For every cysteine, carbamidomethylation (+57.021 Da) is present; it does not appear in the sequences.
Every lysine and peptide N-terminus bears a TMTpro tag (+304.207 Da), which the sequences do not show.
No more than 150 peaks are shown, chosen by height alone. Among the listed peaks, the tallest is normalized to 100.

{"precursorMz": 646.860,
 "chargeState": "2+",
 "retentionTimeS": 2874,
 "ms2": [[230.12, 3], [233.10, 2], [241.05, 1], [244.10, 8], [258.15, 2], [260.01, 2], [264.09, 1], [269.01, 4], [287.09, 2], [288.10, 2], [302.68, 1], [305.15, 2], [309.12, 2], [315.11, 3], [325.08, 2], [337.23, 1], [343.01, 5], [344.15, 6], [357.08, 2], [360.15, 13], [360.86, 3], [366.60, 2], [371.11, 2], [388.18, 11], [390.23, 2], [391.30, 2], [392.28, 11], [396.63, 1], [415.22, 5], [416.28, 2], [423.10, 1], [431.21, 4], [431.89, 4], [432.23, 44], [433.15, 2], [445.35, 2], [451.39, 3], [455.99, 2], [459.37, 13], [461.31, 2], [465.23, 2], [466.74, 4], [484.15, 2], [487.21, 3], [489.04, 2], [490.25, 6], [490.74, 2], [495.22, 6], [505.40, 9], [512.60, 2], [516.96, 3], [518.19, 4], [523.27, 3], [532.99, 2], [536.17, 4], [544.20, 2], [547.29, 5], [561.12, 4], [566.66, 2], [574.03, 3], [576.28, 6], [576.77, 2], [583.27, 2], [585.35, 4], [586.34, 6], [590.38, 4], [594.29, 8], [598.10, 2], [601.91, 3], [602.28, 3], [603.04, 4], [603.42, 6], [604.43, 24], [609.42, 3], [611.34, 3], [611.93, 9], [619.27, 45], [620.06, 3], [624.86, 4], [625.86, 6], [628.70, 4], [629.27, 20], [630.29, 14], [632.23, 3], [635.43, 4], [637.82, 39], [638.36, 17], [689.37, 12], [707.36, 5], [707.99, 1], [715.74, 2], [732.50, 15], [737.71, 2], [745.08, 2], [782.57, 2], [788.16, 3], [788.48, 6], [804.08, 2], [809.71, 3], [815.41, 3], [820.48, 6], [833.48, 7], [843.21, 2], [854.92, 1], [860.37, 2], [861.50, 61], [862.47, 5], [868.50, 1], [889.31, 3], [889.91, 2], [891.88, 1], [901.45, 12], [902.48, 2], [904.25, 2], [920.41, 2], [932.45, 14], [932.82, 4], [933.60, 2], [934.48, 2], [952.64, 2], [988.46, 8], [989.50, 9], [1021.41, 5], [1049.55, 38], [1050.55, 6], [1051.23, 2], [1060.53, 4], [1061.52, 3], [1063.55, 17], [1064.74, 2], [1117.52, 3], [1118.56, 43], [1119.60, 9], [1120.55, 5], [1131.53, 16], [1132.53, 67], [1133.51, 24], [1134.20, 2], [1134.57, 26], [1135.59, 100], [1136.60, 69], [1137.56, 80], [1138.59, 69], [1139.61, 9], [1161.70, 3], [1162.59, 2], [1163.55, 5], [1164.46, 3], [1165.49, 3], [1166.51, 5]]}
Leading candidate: SLVQEAGER (0.99)
Modifications: only the fixed ones | Molecular formula: C48[13C]7H94N14[15N]2O19 | Matched intensity: 25% | Bond coverage: 8 of 8 | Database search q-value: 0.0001 | Protein's organism: Streptomyces formicae | Observed mass: 1291.705 Da | Stretches of unproven order: none
Peak labels:
m/z 861.50: b5
m/z 432.23: y4
m/z 1118.56: b8
m/z 637.82: precursor-H2O++
m/z 604.43: b3
m/z 732.50: b4
m/z 932.45: b6
m/z 689.37: y6
m/z 901.45: y8
m/z 392.28: b1
m/z 505.40: b2
m/z 1119.60: b8 M+1
m/z 989.50: b7
m/z 344.15: y3-NH3
m/z 788.48: y7
m/z 586.34: b3-H2O
m/z 415.22: y4-NH3
m/z 862.47: b5 M+1
m/z 902.48: y8 M+1
m/z 433.15: y4 M+1
m/z 416.28: y4-NH3 M+1

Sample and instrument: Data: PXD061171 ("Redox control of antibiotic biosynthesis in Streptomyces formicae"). The analysed material came from Streptomyces formicae. The sample: material: whole-cell biomass; medium: SFM agar; time: 5 days growth. Peptides were generated by digestion with trypsin. Mass spectrometer: Orbitrap Eclipse. Fragmentation method: CID. Fragment m/z values are accurate only to about 0.5.